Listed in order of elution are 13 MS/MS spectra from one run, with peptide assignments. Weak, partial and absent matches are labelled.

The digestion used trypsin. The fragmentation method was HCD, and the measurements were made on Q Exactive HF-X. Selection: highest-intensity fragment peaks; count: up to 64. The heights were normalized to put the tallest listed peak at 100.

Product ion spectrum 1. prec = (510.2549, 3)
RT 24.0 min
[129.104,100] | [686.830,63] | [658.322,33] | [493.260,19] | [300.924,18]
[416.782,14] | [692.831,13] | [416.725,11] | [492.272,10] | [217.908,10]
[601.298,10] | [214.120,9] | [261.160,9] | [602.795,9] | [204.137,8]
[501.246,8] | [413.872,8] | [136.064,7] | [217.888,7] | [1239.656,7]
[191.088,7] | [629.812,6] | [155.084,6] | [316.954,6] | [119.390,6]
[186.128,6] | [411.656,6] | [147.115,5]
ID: (+57.02)-VGGGGGGRPDMAQAGGK [35%]
Precursor neutral mass: 1527.743 Da
Fragment assignments: {"a1": 129.10, "y1": 147.12, "a2": 186.13, "y2": 204.14, "b2": 214.12, "y3": 261.16, "y13^2": 601.30, "y14^2": 629.81, "y15^2": 658.32, "y16^2": 686.83}

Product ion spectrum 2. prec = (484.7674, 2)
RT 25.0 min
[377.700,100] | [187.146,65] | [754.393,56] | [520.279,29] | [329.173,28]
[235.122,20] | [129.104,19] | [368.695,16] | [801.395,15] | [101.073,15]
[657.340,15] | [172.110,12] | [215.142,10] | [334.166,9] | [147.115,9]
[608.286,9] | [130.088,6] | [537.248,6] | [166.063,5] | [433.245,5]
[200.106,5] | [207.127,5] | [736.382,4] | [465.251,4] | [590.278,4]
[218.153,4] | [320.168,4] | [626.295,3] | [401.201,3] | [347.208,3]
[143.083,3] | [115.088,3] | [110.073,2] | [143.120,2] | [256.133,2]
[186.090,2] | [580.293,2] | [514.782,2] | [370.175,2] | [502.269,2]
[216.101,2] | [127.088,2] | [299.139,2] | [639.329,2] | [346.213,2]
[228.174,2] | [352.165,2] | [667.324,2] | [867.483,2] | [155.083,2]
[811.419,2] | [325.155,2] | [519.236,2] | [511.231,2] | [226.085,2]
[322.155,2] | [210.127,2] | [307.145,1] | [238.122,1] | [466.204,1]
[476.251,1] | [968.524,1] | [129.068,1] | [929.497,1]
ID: TLPHSSGAAK [99%]
Precursor mass error: +11.9 ppm; Share of listed intensity explained: 81%; Precursor neutral mass: 967.520 Da; Termini: one end was not made by the enzyme
Fragment assignments: {"internal GA-CO": 101.07, "imm(H)": 110.07, "internal AA-CO": 115.09, "internal GA": 129.07, "y1-H2O": 129.10, "y1-NH3": 130.09, "internal AA": 143.08, "y1": 147.12, "a2": 187.15, "internal GAA": 200.11, "internal PH-CO": 207.13, "b2": 215.14, "internal SGA": 216.10, "y2": 218.15, "internal PH": 235.12, "y7-H2O^2": 320.17, "internal PHS": 322.16, "y7^2": 329.17, "y4": 346.21, "y8-H2O^2": 368.70, "y8^2": 377.70, "y5": 433.25, "parent-NH3^2": 476.25, "y6-H2O": 502.27, "y6": 520.28, "internal PHSSGA": 537.25, "y7-H2O": 639.33, "y7": 657.34, "y8-H2O": 736.38, "y8": 754.39, "y9": 867.48, "parent": 968.52}

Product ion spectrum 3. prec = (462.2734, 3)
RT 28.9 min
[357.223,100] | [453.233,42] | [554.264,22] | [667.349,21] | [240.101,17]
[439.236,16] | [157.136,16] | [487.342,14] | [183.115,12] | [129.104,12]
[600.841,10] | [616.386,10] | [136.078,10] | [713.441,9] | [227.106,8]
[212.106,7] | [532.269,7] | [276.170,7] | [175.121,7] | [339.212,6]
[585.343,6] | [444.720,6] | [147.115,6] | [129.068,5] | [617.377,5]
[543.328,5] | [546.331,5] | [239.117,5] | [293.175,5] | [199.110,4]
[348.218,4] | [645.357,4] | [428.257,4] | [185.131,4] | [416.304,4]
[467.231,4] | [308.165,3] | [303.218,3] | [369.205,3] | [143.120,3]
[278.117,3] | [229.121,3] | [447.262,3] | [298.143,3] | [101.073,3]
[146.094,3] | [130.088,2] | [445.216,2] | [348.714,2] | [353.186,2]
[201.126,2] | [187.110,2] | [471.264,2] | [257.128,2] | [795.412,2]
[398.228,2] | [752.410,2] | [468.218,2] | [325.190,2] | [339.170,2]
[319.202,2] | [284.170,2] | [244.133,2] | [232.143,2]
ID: not identified
Precursor neutral mass: 1383.798 Da

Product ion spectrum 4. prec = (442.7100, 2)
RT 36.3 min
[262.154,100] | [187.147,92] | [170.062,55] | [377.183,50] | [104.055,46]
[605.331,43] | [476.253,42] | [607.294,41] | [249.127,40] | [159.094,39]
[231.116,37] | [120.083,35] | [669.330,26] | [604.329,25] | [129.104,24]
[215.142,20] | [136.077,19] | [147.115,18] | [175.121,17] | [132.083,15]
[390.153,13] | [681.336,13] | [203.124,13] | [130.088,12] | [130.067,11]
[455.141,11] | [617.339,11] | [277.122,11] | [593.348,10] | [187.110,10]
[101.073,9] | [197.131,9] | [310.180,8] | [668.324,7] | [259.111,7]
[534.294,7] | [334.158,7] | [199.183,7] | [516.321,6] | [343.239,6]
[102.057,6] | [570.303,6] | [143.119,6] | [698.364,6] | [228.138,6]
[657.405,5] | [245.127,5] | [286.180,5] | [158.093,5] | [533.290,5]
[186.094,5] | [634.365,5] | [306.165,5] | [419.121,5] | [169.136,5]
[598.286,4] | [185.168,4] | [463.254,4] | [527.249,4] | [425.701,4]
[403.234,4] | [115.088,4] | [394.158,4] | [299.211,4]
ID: EFMVDSR as its M+1 isotope [99%]
Share of listed intensity explained: 38%; Precursor neutral mass: 883.405 Da (M+1 peak)
Fragment assignments: {"a1": 102.06, "imm(M)": 104.06, "imm(F)": 120.08, "y1-NH3": 158.09, "y1": 175.12, "y2-NH3": 245.13, "a2": 249.13, "b2-H2O": 259.11, "y2": 262.15, "b2": 277.12, "y3": 377.18, "b3-H2O": 390.15, "y4": 476.25, "y5": 607.29}

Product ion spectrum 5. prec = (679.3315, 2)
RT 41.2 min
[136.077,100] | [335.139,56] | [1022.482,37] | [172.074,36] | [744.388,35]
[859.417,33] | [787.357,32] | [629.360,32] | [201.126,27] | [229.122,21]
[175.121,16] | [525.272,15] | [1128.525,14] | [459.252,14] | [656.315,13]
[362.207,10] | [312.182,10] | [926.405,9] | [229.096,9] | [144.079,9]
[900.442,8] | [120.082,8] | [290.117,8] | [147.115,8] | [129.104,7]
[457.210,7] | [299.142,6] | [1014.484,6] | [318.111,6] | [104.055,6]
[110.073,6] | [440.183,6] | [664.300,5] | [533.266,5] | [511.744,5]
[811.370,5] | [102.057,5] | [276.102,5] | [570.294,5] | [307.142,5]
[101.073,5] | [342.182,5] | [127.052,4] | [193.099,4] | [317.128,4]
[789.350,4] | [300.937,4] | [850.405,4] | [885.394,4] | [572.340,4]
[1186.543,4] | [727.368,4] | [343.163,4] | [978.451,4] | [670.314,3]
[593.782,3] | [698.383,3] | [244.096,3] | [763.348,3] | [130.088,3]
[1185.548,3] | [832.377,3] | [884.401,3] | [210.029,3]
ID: VENNIMMYGSAK as its M+1 isotope [99%]
Share of listed intensity explained: 42%; Precursor neutral mass: 1356.648 Da (M+1 peak)
Fragment assignments: {"imm(E)": 102.06, "imm(M)": 104.06, "y1-H2O": 129.10, "y1-NH3": 130.09, "imm(Y)": 136.08, "y1": 147.12, "a2": 201.13, "b2": 229.12, "internal NNI": 342.18, "b3": 343.16, "y4": 362.21, "b4-NH3": 440.18, "b4": 457.21, "y5": 525.27, "b5": 570.29, "y6": 656.32, "parent-NH3^2": 670.31, "y7": 787.36, "b7": 832.38, "y8": 900.44, "y9": 1014.48, "y10": 1128.53}

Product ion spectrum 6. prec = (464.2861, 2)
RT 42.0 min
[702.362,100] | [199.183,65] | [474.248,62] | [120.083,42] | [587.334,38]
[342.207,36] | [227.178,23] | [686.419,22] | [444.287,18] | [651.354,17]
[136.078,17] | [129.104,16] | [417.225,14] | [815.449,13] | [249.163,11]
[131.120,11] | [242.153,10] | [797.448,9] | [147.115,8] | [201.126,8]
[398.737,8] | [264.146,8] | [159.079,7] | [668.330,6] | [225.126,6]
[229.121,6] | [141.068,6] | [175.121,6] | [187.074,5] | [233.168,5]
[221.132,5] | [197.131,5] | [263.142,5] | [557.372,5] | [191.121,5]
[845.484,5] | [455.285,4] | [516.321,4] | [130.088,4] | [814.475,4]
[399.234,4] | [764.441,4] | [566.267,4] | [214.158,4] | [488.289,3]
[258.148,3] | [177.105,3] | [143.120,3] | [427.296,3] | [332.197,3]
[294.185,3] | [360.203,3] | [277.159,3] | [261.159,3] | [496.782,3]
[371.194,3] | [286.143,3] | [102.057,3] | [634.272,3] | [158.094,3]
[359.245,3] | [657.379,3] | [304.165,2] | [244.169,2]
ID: LQELPSIK [85%]
Precursor mass error: +15.0 ppm; Share of listed intensity explained: 17%; Precursor neutral mass: 926.558 Da; Termini: one end was not made by the enzyme
Fragment assignments: {"imm(E)": 102.06, "y1-H2O": 129.10, "y1-NH3": 130.09, "y1": 147.12, "a2": 214.16, "b2-NH3": 225.13, "b2": 242.15, "b3": 371.19, "y7-H2O^2": 398.74, "y4": 444.29, "y5": 557.37, "y6": 686.42, "y7-NH3": 797.45, "y7": 814.48}

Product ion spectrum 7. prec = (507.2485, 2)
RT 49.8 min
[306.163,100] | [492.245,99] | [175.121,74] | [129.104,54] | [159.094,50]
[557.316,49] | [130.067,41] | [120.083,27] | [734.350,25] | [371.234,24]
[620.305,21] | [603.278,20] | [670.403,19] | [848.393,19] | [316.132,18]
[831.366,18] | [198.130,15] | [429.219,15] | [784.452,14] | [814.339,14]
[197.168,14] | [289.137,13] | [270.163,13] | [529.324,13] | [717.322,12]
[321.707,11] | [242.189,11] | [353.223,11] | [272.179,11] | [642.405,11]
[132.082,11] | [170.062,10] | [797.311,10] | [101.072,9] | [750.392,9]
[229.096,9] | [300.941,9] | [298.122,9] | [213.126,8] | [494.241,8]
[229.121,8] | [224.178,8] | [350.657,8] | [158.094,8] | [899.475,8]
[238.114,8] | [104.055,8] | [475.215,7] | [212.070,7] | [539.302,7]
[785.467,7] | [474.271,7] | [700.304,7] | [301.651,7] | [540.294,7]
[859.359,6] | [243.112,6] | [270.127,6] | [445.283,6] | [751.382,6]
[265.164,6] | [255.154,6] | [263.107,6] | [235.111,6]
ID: none found
Precursor neutral mass: 1012.482 Da

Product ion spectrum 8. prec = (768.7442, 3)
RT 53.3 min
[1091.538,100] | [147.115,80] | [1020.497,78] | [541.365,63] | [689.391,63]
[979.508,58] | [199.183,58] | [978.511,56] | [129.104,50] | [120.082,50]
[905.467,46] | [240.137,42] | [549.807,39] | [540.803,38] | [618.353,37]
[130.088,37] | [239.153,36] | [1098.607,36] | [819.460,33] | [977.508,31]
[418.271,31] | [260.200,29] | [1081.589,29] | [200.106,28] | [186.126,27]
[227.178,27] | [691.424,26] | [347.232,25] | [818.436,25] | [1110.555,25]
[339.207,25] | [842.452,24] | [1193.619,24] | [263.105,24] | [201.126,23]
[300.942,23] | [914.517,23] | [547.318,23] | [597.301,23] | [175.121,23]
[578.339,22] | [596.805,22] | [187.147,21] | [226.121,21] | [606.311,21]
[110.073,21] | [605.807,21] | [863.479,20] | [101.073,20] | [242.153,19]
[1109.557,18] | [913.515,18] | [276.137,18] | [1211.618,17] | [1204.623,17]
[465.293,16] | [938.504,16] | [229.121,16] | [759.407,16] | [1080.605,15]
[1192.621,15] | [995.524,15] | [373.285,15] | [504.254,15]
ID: QKPQILQFDIADSEAAEASLK as its M+2 isotope [99%]
Share of listed intensity explained: 63%; Precursor neutral mass: 2303.211 Da (M+2 peak)
Fragment assignments: {"a1": 101.07, "imm(F)": 120.08, "y1-H2O": 129.10, "y1-NH3": 130.09, "y1": 147.12, "internal IL-CO": 199.18, "y4-NH3^2": 201.13, "internal PQ": 226.12, "internal IL": 227.18, "internal DI": 229.12, "b2-H2O": 239.15, "b2-NH3": 240.14, "internal QI": 242.15, "y2": 260.20, "internal FD": 263.11, "internal QF": 276.14, "internal PQI": 339.21, "y3": 347.23, "y4": 418.27, "internal LQFD": 504.25, "b9-H2O^2": 540.80, "y5": 547.32, "b9^2": 549.81, "b5-NH3": 578.34, "y6": 618.35, "y7": 689.39, "b6-NH3": 691.42, "y8": 818.44, "y9": 905.47, "y10": 1020.50, "b9-H2O": 1080.61, "b9-NH3": 1081.59, "y11": 1091.54, "b9": 1098.61, "y12": 1204.62}

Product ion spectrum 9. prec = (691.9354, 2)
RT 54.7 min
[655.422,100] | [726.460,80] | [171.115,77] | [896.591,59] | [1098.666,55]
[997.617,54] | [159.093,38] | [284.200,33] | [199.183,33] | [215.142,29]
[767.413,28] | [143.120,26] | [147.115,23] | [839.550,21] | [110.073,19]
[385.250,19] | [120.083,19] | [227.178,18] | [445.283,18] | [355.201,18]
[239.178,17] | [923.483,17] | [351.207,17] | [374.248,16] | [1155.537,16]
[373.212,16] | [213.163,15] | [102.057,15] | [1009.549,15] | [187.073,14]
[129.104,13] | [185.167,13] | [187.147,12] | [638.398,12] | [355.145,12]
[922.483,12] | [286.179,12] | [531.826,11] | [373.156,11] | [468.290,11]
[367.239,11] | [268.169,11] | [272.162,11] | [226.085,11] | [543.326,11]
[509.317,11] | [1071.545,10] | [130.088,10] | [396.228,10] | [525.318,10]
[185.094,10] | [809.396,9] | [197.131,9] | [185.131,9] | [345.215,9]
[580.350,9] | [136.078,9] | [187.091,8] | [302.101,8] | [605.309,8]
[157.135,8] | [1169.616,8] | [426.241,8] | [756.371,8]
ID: VAITTGIAPLANLK as its M+1 isotope [99%]
Share of listed intensity explained: 57%; Precursor neutral mass: 1381.856 Da (M+1 peak)
Fragment assignments: {"y1-H2O": 129.10, "y1-NH3": 130.09, "a2": 143.12, "y1": 147.12, "internal AI-CO": 157.14, "b2": 171.12, "internal AI": 185.13, "internal IT-CO": 187.15, "internal IT-H2O": 197.13, "internal IT": 215.14, "internal AIT-H2O": 268.17, "internal TGI": 272.16, "b3": 284.20, "internal AIT": 286.18, "b4-H2O": 367.24, "internal ITTG": 373.21, "y3": 374.25, "b4": 385.25, "internal PLAN": 396.23, "y4": 445.28, "b5-H2O": 468.29, "internal PLANL": 509.32, "b6": 543.33, "b7-H2O": 638.40, "y6": 655.42, "y7": 726.46, "y8": 839.55, "y10": 997.62, "y11": 1098.67}

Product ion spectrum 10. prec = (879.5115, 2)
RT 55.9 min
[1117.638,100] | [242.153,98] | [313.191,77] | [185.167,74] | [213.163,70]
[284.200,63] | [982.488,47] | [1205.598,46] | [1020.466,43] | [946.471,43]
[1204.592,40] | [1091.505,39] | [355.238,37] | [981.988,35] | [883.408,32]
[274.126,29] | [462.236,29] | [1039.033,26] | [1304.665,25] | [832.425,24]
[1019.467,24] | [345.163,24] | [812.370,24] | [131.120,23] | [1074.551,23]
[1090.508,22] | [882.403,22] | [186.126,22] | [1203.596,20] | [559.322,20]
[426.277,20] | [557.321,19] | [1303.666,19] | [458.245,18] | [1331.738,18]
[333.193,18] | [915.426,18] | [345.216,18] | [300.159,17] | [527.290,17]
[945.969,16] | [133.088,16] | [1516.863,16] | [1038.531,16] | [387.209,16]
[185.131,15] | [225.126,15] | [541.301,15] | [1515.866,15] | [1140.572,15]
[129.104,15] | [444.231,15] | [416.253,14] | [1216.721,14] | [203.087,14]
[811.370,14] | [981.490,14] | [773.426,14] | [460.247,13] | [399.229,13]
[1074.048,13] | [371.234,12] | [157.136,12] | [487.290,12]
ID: LQALDVPVTLYGAAPTK as its M+1 isotope [99%]
Share of listed intensity explained: 30%; Precursor neutral mass: 1757.008 Da (M+1 peak)
Fragment assignments: {"y1-H2O": 129.10, "b2-NH3": 225.13, "b2": 242.15, "internal ALD": 300.16, "b3": 313.19, "y3": 345.22, "y4-NH3": 399.23, "y4": 416.25, "b4": 426.28, "y5": 487.29, "y6-NH3": 527.29, "b5": 541.30, "y11^2": 559.32, "y11": 1117.64, "y12": 1216.72, "y13": 1331.74, "y15": 1515.87, "y15 13C": 1516.86}

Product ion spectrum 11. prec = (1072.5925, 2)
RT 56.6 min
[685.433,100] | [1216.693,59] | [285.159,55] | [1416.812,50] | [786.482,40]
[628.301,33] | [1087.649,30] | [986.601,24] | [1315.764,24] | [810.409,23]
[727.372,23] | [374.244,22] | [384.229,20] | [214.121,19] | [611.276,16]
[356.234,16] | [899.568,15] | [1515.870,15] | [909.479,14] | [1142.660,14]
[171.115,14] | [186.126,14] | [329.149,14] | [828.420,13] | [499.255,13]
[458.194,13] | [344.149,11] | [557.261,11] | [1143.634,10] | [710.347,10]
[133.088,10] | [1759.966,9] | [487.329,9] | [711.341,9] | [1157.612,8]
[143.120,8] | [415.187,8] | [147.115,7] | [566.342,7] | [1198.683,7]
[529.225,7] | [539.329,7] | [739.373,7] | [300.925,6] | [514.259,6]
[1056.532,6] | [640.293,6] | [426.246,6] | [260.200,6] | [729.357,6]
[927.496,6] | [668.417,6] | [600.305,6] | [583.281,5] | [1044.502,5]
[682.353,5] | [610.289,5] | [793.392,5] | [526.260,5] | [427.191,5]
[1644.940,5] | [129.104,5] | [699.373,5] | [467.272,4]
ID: AVNVDEVTVETSLTPTLNLK as its M+1 isotope [99%]
Share of listed intensity explained: 83%; Precursor neutral mass: 2143.170 Da (M+1 peak)
Fragment assignments: {"y1-H2O": 129.10, "a2": 143.12, "y1": 147.12, "b2": 171.12, "internal VN-CO": 186.13, "internal VN": 214.12, "y2": 260.20, "b3": 285.16, "internal NVD": 329.15, "internal VDE": 344.15, "y3-H2O": 356.23, "y3": 374.24, "b4": 384.23, "internal NVDE": 458.19, "y4": 487.33, "b5": 499.26, "internal PTLNL": 539.33, "a6": 600.31, "b6-H2O": 610.29, "b6-NH3": 611.28, "b6": 628.30, "y6": 685.43, "a7": 699.37, "b7-NH3": 710.35, "b7": 727.37, "y7": 786.48, "b8-H2O": 810.41, "b8": 828.42, "y8": 899.57, "b9-H2O": 909.48, "b9": 927.50, "y9": 986.60, "b10": 1056.53, "y10": 1087.65, "y11-H2O": 1198.68, "y11": 1216.69, "y12": 1315.76, "y13": 1416.81, "y14": 1515.87, "y15": 1644.94, "y16": 1759.97}

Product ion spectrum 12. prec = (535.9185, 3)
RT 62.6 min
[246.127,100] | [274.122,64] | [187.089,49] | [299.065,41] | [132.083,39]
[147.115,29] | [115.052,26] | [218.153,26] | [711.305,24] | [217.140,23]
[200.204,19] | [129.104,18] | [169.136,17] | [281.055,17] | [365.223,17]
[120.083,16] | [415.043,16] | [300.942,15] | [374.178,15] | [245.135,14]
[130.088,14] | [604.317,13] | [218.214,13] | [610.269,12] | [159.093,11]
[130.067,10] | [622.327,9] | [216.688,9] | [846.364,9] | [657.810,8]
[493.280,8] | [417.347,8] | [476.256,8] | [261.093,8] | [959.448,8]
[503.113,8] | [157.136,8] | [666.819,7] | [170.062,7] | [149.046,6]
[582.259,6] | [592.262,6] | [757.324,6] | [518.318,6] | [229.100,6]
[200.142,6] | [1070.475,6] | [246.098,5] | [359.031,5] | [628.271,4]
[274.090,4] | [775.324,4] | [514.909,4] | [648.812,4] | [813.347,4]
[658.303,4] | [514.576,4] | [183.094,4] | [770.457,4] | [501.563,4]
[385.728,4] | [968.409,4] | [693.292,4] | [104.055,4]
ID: SWLMELAEEQFAK and an aluminium ion in place of three protons (+23.958 Da), position not fixed by the fragments [90%]
Precursor neutral mass: 1604.734 Da
Fragment assignments: {"imm(M)": 104.06, "imm(F)": 120.08, "y1-H2O": 129.10, "y1-NH3": 130.09, "y1": 147.12, "imm(W)": 159.09, "y2-H2O": 200.14, "internal LM-CO": 217.14, "y2": 218.15, "internal LM": 245.14, "a2": 246.13, "internal ME": 261.09, "b2": 274.12, "y3": 365.22, "internal LME": 374.18, "y4-NH3": 476.26, "y4": 493.28, "y5-H2O": 604.32, "y10^2": 610.27, "y5": 622.33, "y11-H2O^2": 657.81, "y11-NH3^2": 658.30, "y11^2": 666.82, "y6-H2O": 757.32, "y6": 775.32, "y7": 846.36, "y8": 959.45, "y9-H2O": 1070.48}

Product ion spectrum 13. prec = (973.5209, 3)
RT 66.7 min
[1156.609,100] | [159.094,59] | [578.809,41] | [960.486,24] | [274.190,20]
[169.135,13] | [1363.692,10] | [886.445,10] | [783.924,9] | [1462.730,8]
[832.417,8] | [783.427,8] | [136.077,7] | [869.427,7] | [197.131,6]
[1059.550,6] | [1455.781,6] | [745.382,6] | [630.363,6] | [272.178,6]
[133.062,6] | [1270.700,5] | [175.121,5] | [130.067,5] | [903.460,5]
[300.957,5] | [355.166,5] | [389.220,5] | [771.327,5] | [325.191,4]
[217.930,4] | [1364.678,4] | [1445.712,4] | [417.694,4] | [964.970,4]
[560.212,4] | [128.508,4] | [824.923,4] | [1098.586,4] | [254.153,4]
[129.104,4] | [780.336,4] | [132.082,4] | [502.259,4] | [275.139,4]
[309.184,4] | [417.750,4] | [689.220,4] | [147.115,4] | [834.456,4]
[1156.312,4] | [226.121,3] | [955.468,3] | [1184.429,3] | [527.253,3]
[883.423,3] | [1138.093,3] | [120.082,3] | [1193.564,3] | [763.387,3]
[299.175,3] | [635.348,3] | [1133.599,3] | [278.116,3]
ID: GYGANNPLVSGYLGVWIPVGASDLQDVR as its M+1 isotope [90%]
Share of listed intensity explained: 72%; Precursor neutral mass: 2917.541 Da (M+1 peak)
Fragment assignments: {"imm(Y)": 136.08, "imm(W)": 159.09, "internal PV-CO": 169.14, "y1": 175.12, "internal PV": 197.13, "internal PVG": 254.15, "y2": 274.19, "b3": 278.12, "internal NPL": 325.19, "y3": 389.22, "internal PVGASD": 527.25, "b6-NH3": 560.21, "y11^2": 578.81, "y5": 630.36, "y12^2": 635.35, "y6": 745.38, "y7": 832.42, "b9-NH3": 869.43, "b9": 886.45, "y8": 903.46, "b10-H2O": 955.47, "y9": 960.49, "y10": 1059.55, "y11": 1156.61, "b12": 1193.56, "b14": 1363.69, "b15-NH3": 1445.71, "y13": 1455.78, "b15": 1462.73}